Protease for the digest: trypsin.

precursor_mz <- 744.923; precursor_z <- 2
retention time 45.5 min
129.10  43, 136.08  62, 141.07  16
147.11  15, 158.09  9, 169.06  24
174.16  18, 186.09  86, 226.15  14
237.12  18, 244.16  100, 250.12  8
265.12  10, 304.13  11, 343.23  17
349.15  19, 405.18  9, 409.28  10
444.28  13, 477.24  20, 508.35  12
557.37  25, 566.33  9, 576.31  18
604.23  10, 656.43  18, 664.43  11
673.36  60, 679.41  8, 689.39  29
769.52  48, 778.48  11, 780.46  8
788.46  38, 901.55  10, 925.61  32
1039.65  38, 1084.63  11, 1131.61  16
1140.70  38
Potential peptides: {"ANYTNGVLVLTVPK": 0.99}
Modified residues: none
Molecular formula: C68H113N17O20
Intensity explained: 54%
Bonds covered: 9 of 13
Stretches of unproven order: A1-N2, G6-V7, T11-V12, P13-K14
Ions assigned: 244.16 y2; 444.28 y4; 557.37 y5; 656.43 y6; 769.52 y7; 925.61 y9; 1039.65 y10; 1140.70 y11; 186.09 b2; 349.15 b3; 604.23 b6-NH3; 158.09 a2; 237.12 internal YT-CO; 265.12 internal YT; 136.08 Y immonium